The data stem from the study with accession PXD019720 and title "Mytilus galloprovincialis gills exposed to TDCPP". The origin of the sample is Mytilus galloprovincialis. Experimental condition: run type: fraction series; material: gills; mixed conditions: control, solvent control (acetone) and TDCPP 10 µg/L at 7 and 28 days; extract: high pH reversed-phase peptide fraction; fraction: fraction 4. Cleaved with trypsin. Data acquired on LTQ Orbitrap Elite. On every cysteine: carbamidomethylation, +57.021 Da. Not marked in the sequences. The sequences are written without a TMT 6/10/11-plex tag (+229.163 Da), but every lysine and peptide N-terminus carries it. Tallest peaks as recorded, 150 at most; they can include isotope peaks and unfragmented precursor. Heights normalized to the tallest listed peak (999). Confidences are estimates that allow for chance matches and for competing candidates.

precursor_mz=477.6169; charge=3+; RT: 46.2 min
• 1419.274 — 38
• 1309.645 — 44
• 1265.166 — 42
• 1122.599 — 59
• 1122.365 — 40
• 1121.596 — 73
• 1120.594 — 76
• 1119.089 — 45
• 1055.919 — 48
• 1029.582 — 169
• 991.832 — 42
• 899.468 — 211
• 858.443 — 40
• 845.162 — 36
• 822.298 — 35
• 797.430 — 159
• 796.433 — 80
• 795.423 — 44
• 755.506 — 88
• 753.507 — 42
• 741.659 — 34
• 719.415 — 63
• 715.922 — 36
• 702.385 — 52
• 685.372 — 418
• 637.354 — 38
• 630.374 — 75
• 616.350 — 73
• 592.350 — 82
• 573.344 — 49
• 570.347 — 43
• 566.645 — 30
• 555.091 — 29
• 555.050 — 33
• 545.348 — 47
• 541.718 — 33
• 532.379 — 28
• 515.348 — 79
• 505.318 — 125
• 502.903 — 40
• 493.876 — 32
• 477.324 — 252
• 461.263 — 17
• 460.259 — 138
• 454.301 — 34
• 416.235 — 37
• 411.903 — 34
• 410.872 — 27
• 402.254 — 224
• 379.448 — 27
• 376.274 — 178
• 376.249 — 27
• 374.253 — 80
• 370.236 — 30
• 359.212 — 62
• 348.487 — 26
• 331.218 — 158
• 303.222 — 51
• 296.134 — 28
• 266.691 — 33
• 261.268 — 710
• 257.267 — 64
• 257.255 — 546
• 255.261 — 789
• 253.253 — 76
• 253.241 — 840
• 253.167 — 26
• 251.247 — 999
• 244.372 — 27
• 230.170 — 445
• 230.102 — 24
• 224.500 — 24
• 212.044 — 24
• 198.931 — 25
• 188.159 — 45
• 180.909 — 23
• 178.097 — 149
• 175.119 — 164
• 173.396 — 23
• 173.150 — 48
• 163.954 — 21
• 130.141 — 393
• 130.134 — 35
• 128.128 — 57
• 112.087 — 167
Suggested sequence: TAPADVDKR, probability 98%
Calculated mass: 1429.8295 Da
Bonds covered: 6 of 8
Measured neutral mass: 1429.829 Da
Residues the ladder does not order: P3-A4, V6-D7
Fragment annotation: 175.12 [y1], 532.38 [y2], 266.69 [y2^2+], 1029.58 [y7], 331.22 [b1], 402.25 [b2], 570.35 [b4], 685.37 [b5], 899.47 [b7], 515.35 [y2-17], 630.37 [y3-17], 303.22 [a1], 715.92 [parent^2+], 112.09 [R-17 immonium], 230.17 [cleaved tag], 128.13 [reporter], 130.13 [reporter], 130.14 [reporter]